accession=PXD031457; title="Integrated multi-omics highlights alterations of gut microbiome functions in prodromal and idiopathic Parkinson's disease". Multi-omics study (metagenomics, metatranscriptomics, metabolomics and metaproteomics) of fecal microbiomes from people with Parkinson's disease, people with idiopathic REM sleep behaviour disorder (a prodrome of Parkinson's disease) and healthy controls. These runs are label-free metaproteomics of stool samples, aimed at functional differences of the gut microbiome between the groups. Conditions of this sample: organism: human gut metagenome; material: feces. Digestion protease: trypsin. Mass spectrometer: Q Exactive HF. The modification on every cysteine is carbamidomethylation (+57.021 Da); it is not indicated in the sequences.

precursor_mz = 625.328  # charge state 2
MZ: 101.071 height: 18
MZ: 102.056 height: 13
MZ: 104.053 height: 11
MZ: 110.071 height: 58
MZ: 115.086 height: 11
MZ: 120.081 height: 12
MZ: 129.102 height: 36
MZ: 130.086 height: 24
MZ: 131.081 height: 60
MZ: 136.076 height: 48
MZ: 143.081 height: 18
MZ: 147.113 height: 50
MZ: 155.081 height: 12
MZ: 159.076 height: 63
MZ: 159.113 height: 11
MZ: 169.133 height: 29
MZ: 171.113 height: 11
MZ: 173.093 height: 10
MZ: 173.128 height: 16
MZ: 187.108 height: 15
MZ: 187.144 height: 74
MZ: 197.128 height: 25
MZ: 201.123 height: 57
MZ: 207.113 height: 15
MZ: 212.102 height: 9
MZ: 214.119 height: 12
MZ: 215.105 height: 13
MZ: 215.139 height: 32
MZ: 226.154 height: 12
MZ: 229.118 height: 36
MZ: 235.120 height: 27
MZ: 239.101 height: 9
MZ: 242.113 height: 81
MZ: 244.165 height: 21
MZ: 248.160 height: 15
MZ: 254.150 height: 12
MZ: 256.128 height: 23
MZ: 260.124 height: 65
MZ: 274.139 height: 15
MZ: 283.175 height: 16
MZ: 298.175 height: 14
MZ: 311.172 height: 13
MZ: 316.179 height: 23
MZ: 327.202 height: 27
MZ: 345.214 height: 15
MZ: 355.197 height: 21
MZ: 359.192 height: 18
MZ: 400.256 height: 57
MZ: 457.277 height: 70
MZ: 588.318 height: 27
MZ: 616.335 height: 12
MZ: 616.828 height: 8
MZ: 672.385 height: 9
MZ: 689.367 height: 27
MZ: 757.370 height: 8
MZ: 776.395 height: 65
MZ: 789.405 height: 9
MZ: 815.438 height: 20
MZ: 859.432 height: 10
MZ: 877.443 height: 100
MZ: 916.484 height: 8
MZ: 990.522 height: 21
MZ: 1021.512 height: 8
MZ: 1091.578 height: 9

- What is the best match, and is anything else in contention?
  - SATLTSTMGPGVK | 0.99

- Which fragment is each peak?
  877.443: y9 | 242.113: b3-H2O | 187.144: internal TL-CO | 457.277: y5 | 776.395: y8 | 260.124: b3 | 159.076: b2 | 131.081: a2 | 400.256: y4 | 147.113: y1 | 129.102: y1-H2O | 215.139: internal TL | 689.367: y7 | 588.318: y6 | 197.128: internal TL-H2O | 130.086: y1-NH3 | 990.522: y10 | 355.197: b4-H2O | 311.172: internal GPGV | 254.150: internal PGV | 155.081: internal GP | 104.053: M immonium | 859.432: y9-H2O | 173.093: internal AT | 212.102: internal GPG | 1091.578: y11

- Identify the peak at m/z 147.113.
  The ion at m/z 147.113 is y1, corresponding to the last residue (K), charge 1+.